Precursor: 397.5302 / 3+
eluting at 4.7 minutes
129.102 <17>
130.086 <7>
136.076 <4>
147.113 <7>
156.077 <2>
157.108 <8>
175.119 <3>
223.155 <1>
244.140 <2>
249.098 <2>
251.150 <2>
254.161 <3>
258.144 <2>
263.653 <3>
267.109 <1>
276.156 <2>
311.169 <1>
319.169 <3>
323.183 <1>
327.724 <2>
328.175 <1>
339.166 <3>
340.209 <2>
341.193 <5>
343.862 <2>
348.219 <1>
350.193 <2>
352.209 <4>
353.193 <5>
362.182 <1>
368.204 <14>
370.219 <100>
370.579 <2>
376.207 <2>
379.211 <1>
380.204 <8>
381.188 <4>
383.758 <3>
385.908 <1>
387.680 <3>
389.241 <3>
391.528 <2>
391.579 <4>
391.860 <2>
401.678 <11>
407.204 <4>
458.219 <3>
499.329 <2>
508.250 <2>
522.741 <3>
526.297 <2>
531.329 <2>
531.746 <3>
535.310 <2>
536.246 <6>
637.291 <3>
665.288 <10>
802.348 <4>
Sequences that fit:
1) RSYEEHLEK	99%
Modified residues: none
Formula: C51H79N15O18
Calculated monoisotopic mass: 1189.5728 Da
Precursor mass error: -3.3 ppm
Explained intensity: 34%
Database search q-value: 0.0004
Source protein: Small ribosomal subunit protein uS15m (MRPS15, P82914)
Taxon: Homo sapiens
Neutral mass: 1189.569 Da
Annotation: 129.10 is y1-H2O, 130.09 is y1-NH3, 136.08 is immonium Y, 147.11 is y1, 244.14 is b2, 258.14 is y2-H2O, 263.65 is y4++, 276.16 is y2, 319.17 is y5-H2O++, 328.18 is y5++, 379.21 is a3, 389.24 is y3, 391.53 is precursor-H2O+++, 391.86 is precursor-NH3+++, 401.68 is b6++, 407.20 is b3, 458.22 is b7++, 508.25 is a4, 522.74 is b8++, 526.30 is y4, 536.25 is b4, 637.29 is a5, 665.29 is b5, 802.35 is b6

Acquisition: Source species: Homo sapiens. Experimental condition: strain: LP-1; material: cell line MHC class I immunopeptides; extract: 20% acetonitrile C18 elution. Data were acquired on peptides that had not been treated with a protease. For these measurements the instrument was Q Exactive and fragmentation was done by HCD.